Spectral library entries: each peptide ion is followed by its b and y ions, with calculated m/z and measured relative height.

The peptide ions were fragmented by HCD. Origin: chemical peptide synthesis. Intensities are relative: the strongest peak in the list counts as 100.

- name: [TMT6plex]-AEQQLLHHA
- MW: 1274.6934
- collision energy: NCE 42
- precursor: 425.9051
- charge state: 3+
      m/z    Height       ion
 227.1139       100        y2
 301.2073        80        b1
 364.1728        21        y3
 430.2499        89        b2
 477.2568         7        y4
 558.3085        44        b3
 590.3409         4        y5
 686.3671        11        b4

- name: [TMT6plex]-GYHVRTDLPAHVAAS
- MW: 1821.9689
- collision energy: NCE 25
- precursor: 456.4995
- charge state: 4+
      m/z    Height       ion
 106.0499        27        y1
 177.0870         8        y2
 294.1606         2     b3^2+
 326.6743         5     y7^2+
 353.5242        39     b7^3+
 391.2189         8     b8^3+
 423.5698         2     b9^3+
 447.2488         4    b10^3+
 450.2550         2        b2
 492.9352        93    b11^3+
 525.9579        43    b12^3+
 529.7827        18     b7^2+
 549.6370       100    b13^3+
 555.2885         1        y6
 573.3160        57    b14^3+
 586.3247        21     b8^2+
 587.3139         4        b3
 618.8384         2    y12^2+
 652.3413         6        y7
 670.3696        43    b10^2+
 738.8991         9    b11^2+

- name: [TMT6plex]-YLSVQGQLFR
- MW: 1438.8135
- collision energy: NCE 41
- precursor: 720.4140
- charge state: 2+
      m/z    Height       ion
 175.1190       100        y1
 322.1874        16        y2
 393.2336        88        b1
 435.2714        12        y3
 506.3176        57        b2
 563.3300         9        y4
 593.3496        84        b3
 620.3515        17        y5
 692.4180        57        b4
 748.4100        16        y6
 820.4766        32        b5
 847.4785        17        y7
 877.4981        30        b6
 934.5105        42        y8
1005.5566        27        b7
1047.5946        35        y9
1118.6407         4        b8

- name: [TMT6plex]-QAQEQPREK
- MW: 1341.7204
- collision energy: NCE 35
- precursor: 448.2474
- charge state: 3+
      m/z    Height       ion
 147.1128         4        y1
 265.1583        11     y4^2+
 358.2288        34        b1
 429.2659        62        b2
 529.3093       100        y4
 534.2934         5     b7^2+
 557.3245        42        b3
 598.8147         5     b8^2+
 657.3679        15        y5
 686.3671        32        b4
 786.4105        23        y6
 814.4257         4        b5

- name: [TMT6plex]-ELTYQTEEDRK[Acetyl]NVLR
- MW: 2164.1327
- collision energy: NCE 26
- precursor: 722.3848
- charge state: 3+
      m/z    Height       ion
 175.1190        83        y1
 288.2030         8        y2
 359.2128        22        b1
 387.2714         6        y3
 414.2641       100     y6^2+
 471.7776        40     y7^2+
 501.3144         4        y4
 536.2989        23     y8^2+
 573.3445        23        b3
 651.3441         6    y10^2+
 671.4199         8        y5
 736.4079        17        b4
 747.8673         7    b10^2+
 796.9050         3    y12^2+
 827.5210         3        y6
 847.4288         5    y13^2+
 864.4664        12        b5
 889.9415        11    b12^2+
 903.9709        13    y14^2+
 939.4758        20    b13^2+
 965.5141         4        b6
 996.0178        24    b14^2+
1094.5568         5        b7
1223.5994         4        b8
1338.6262         9        b9

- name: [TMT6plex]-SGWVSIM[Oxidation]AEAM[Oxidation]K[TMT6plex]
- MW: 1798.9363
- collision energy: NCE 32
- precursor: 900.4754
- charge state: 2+
      m/z    Height       ion
 317.2022        31        b1
 374.2237        31        b2
 376.2757        69        y1
 523.3112        15        y2
 560.3030       100        b3
 594.3483        23        y3
 659.3714       100        b4
 723.3909         8        y4
 746.4034        69        b5
 794.4280        15        y5
 859.4875        92        b6
 941.4634         8        y6
1006.5229        15        b7
1077.5601        46        b8
1141.5795         8        y8
1206.6027        15        b9
1277.6398         8       b10

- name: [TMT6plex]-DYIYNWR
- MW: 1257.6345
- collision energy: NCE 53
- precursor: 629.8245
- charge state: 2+
      m/z    Height       ion
 175.1190        37        y1
 345.1971       100        b1
 361.1983         6        y2
 475.2412         2        y3
 508.2605        55        b2
 621.3445        11        b3
 638.3045         2        y4
 784.4079         1        b4
 914.4519         1        y6

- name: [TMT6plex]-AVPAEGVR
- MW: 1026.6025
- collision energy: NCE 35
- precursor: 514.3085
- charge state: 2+
      m/z    Height       ion
 175.1190       100        y1
 301.2073        50        b1
 331.2088        69        y3
 400.2757        79        b2
 568.3656        18        b4
 628.3413        60        y6
 697.4082        41        b5
 727.4097        19        y7
 754.4297        39        b6
 853.4981        16        b7

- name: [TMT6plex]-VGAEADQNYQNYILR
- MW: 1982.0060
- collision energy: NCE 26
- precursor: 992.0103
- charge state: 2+
      m/z    Height       ion
 175.1190        38        y1
 288.2030         9        y2
 329.2386        60        b1
 386.2601        16        b2
 401.2871         7        y3
 457.2972        23        b3
 564.3504         7        y4
 586.3398        44        b4
 657.3769        18        b5
 678.3933         7        y5
 772.4039       100        b6
 806.4519         8        y6
 900.4624        12        b7
 969.5153        11        y7
1014.5054        12        b8
1083.5582         9        y8
1177.5687        11        b9
1211.6167        60        y9
1305.6273         8       b10
1326.6437        12       y10
1397.6808        19       y11
1419.6702         5       b11
1526.7234         9       y12
1582.7335         5       b12
1654.7820        26       y14
1695.8176         4       b13
1808.9016         7       b14

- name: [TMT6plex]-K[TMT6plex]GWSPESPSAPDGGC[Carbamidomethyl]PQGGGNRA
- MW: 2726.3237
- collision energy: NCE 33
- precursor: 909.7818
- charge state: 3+
      m/z    Height       ion
 322.7284         5     b2^2+
 378.6910         9     y8^2+
 415.7681        19     b3^2+
 417.2205         4        y4
 458.7063         5     y9^2+
 459.2841        43     b4^2+
 474.2419         9        y5
 531.2634        22        y6
 572.3318        74     b6^2+
 573.2413         6    y12^2+
 587.4281        17        b1
 615.8478       100     b7^2+
 621.7676        63    y13^2+
 657.2862        16    y14^2+
 659.3220         7        y7
 664.3741         5     b8^2+
 707.8902        67     b9^2+
 743.4088        72    b10^2+
 749.3286        19    y16^2+
 756.3748        56        y8
 830.5289        16        b3
 849.4486        29    b12^2+
 877.9594         6    b13^2+
 917.5609        32        b4
 973.4268        11       y10
 986.4854         6    b15^2+
1030.4482        84       y11
1143.6562        20        b6
1145.4752        15       y12
1230.6884        24        b7
1242.5280        98       y13
1313.5651         6       y14
1400.5972         8       y15
1485.8102         8       b10
1497.6499        13       y16

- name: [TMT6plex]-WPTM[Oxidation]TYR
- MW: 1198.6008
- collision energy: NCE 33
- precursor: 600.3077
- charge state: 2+
      m/z    Height       ion
 175.1190        39        y1
 338.1823        11        y2
 392.6866         3     y6^2+
 416.2495       100        b1
 439.2299         5        y3
 586.2654         2        y4
 614.3500        11        b3
 687.3130         1        y5
 761.3854         7        b4
 784.3658        38        y6
 862.4330         9        b5
1025.4963         4        b6

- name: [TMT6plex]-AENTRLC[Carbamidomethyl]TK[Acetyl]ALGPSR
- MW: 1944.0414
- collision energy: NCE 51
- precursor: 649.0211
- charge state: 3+
      m/z    Height       ion
 175.1190       100        y1
 262.1510         8        y2
 301.2073        64        b1
 359.2037        18        y3
 401.2245         4     b5^2+
 416.2252        41        y4
 430.2499        69        b2
 529.3093        21        y5
 537.7818         3     b7^2+
 544.2928        54        b3
 588.3057         7     b8^2+
 600.3464        23        y6
 645.3405        18        b4
 650.8613         3    y11^2+
 673.3584        10     b9^2+
 758.4067         3    y13^2+
 770.4519         7        y7
 871.4996         5        y8
1031.5303         8        y9
1144.6143         4       y10
1175.6040         4        b8